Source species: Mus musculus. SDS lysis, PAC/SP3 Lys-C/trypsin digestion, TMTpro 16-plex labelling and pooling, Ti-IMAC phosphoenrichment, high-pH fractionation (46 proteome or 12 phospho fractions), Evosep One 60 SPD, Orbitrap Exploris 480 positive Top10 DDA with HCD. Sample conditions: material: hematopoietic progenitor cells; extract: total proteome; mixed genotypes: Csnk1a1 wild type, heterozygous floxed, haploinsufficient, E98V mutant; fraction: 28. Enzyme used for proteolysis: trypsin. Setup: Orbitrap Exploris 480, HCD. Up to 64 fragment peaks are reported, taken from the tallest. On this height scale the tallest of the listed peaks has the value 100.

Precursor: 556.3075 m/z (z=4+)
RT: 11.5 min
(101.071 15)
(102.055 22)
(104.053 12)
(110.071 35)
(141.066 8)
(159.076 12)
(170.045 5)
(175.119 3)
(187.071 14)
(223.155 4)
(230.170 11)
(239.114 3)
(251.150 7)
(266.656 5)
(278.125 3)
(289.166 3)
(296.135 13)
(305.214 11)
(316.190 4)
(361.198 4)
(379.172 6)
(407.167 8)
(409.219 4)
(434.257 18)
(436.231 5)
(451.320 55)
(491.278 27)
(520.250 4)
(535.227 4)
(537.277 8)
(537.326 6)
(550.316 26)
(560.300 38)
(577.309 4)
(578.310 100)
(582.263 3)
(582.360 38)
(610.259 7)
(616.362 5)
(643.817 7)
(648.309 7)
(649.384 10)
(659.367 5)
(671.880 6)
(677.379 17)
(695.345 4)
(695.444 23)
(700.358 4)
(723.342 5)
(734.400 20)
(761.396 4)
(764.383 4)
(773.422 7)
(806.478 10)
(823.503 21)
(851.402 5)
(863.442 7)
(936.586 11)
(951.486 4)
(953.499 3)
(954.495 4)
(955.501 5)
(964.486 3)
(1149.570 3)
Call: [TMTpro]-EGSVGEQGTHLQLMK[TMTpro]
ID confidence: 0.99
PTMs: a TMTpro tag on the N-terminus and a TMTpro tag on K15
Elemental formula: C83[13C]14H162N22[15N]4O30S
Calculated mass: 2221.2022 Da
Backbone bonds with an ion: 13 of 14
From protein: Antigen peptide transporter 1 (Tap1, P21958)
Order taken from the database: G8-T9
Peak assignments:
(101.071 15) imm(Q)
(102.055 22) imm(E)
(104.053 12) imm(M)
(110.071 35) imm(H)
(141.066 8) int GT-H2O
(159.076 12) int GT
(170.045 5) ?
(175.119 3) ?
(187.071 14) int GE
(223.155 4) int HL-CO
(230.170 11) ?
(239.114 3) int TH
(251.150 7) int HL
(266.656 5) ?
(278.125 3) int GTH-H2O
(289.166 3) ?
(296.135 13) int GTH
(305.214 11) intact tag
(316.190 4) ?
(361.198 4) ?
(379.172 6) ?
(407.167 8) ?
(409.219 4) int GTHL
(434.257 18) b1
(436.231 5) ?
(451.320 55) y1
(491.278 27) b2
(520.250 4) ?
(535.227 4) ?
(537.277 8) ?
(537.326 6) y6++
(550.316 26) a3
(560.300 38) b3-H2O
(577.309 4) ?
(578.310 100) b3
(582.263 3) ?
(582.360 38) y2
(610.259 7) ?
(616.362 5) y8++
(643.817 7) b10++
(648.309 7) ?
(649.384 10) a4
(659.367 5) b4-H2O
(671.880 6) y9-NH3++
(677.379 17) b4
(695.345 4) ?
(695.444 23) y3
(700.358 4) b11++
(723.342 5) ?
(734.400 20) b5
(761.396 4) ?
(764.383 4) b12++
(773.422 7) y11++
(806.478 10) y4-NH3
(823.503 21) y4
(851.402 5) ?
(863.442 7) b6
(936.586 11) y5
(951.486 4) ?
(953.499 3) ?
(954.495 4) ?
(955.501 5) ?
(964.486 3) ?
(1149.570 3) b9